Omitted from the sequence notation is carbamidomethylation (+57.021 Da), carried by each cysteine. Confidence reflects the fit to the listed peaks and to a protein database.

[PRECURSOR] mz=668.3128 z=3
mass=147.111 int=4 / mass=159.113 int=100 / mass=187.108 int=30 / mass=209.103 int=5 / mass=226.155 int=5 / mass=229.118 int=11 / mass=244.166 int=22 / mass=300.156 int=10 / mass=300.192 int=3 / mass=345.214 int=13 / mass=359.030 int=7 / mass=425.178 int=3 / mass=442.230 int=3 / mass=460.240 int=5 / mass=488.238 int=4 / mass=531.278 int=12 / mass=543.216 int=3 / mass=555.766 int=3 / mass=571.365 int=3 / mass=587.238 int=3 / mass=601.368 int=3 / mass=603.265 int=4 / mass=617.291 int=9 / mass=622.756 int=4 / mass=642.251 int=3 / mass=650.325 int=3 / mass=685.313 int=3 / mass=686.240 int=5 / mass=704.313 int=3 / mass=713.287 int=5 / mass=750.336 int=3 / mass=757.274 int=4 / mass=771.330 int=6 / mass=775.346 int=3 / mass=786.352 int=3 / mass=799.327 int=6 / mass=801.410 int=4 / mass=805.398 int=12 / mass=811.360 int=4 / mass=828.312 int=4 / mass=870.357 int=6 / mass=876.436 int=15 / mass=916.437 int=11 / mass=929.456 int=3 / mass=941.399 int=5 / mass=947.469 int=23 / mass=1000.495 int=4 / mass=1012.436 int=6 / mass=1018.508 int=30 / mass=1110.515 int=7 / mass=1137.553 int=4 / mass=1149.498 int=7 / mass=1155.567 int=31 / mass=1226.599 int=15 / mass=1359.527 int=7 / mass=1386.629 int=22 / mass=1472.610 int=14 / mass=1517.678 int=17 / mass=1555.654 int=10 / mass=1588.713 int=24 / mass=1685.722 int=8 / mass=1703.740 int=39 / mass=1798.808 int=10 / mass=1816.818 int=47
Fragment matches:
147.111 → y1
244.166 → y2
345.214 → y3
460.240 → y4
531.278 → y5
805.398 → y7
876.436 → y8
947.469 → y9
1018.508 → y10
1155.567 → y11
1226.599 → y12
1386.629 → y13
1517.678 → y14
1588.713 → y15
1703.740 → y16
1816.818 → y17
187.108 → b2
300.192 → b3
617.291 → b6
226.155 → y2-H2O
442.230 → y4-H2O
650.325 → y6-H2O
929.456 → y9-H2O
1000.495 → y10-H2O
1137.553 → y11-H2O
685.313 → y13-NH3++
750.336 → y14-H2O++
786.352 → y15-NH3++
1685.722 → y16-H2O
1798.808 → y17-H2O
159.113 → a2
209.103 → internal-AH
229.118 → internal-LD
300.156 → internal-LDA
425.178 → internal-HADT
Proposed sequence: SVLDAMCAHAAAHHADTPK [99%]
Calculated monoisotopic mass: 2001.9149 Da | Matched intensity: 78% | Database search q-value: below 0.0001

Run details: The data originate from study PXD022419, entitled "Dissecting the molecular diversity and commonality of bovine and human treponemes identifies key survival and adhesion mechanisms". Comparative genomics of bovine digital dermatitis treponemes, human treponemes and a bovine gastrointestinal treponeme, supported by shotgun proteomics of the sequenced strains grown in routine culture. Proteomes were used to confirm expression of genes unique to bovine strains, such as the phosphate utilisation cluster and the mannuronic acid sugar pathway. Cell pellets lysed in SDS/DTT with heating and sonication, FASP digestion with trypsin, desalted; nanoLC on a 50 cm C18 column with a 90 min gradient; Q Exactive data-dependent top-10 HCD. Recorded for this sample: organism: Treponema phagedenis; material: cell pellet. Digestion enzyme: trypsin. Spectrometer: Q Exactive.